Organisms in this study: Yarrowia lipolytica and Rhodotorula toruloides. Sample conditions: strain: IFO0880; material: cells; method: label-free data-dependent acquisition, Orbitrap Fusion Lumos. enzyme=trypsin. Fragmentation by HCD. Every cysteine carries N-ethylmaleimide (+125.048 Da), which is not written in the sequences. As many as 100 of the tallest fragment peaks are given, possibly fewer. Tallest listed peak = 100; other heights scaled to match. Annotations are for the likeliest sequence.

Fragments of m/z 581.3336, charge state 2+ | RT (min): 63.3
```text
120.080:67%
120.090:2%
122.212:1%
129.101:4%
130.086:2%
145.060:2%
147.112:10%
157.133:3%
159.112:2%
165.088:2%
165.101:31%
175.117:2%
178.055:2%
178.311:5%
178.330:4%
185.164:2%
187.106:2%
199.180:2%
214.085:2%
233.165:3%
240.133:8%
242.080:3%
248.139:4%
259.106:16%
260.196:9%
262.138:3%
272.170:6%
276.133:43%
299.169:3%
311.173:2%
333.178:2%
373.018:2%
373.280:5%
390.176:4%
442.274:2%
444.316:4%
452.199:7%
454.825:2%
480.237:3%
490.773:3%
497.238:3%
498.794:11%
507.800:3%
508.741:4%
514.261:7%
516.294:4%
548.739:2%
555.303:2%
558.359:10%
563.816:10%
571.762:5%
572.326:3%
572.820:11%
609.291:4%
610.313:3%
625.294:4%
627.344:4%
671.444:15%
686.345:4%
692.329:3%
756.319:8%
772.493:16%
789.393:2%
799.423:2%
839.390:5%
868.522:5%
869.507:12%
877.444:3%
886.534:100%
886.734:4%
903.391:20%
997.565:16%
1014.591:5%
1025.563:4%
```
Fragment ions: y(1) 147.112, y(2) 260.196, y(3) 373.280, y(4) 444.316, y(5) 558.359, y(6) 671.444, y(7) 772.493, y(8) 886.534, y(9) 1014.591, y(9) 2+ 507.800, b(2) 276.133, b(3) 390.176, b(7) 789.393, y(1)-H2O 129.101, y(1)-NH3 130.086, y(8)-H2O 868.522, y(8)-NH3 869.507, y(9)-H2O 2+ 498.794, b(2)-NH3 259.106, a(2) 248.139, p-H2O 2+ 572.326, p-NH3 2+ 572.820, internal LNA 299.169, imm. F 120.080
Possible peptides: {"FQNTLNAILK": "99%"}
Modified residues: none
Chemical formula: C53H88N14O15
Precursor mass error: -2.3 ppm
Intensity explained: 61%
Backbone bonds with an ion: 9 of 9
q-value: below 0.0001
Measured neutral mass: 1160.653 Da
Order taken from the database: none